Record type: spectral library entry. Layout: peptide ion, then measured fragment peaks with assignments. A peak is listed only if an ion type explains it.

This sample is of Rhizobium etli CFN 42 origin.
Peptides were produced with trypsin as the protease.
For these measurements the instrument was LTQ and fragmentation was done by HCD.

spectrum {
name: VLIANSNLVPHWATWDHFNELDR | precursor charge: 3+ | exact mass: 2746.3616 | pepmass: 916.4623
110.072=109 [Imm-H]
175.120=315 [y1]
185.129=68 [int(IA)]
185.165=640 [a2]
199.181=85 [int(LI-CO)]
202.083=117 [int(NS)]
213.160=830 [b2]
227.176=73 [int(LI)]
235.120=313 [int(PH)]
299.172=64 [int(IAN)]
315.167=91 [int(SNL)]
316.126=63 [int(NSN)]
326.245=185 [b3]
429.211=128 [int(NSNL)]
646.317=73 [y5]
793.385=119 [y6]
795.362=148 [y12^2]
863.891=168 [y13^2]
903.412=109 [y14-H2O^2]
903.914=147 [y14-NH3^2]
912.419=999 [y14^2]
930.446=503 [y7]
961.953=119 [y15^2]
1045.471=158 [y8]
1075.516=65 [y17^2]
1119.032=82 [y18^2]
1119.534=125 [y18^2 isotope]
1176.055=114 [y19^2]
1203.064=66 [y20-NH3^2]
1203.560=115 [y20-NH3^2 isotope]
1211.574=193 [y20^2]
1231.553=140 [y9]
1268.117=104 [y21^2]
1332.599=151 [y10]
1403.636=318 [y11]
1589.718=222 [y12]
1823.829=368 [y14]
}
Match confidence: 99%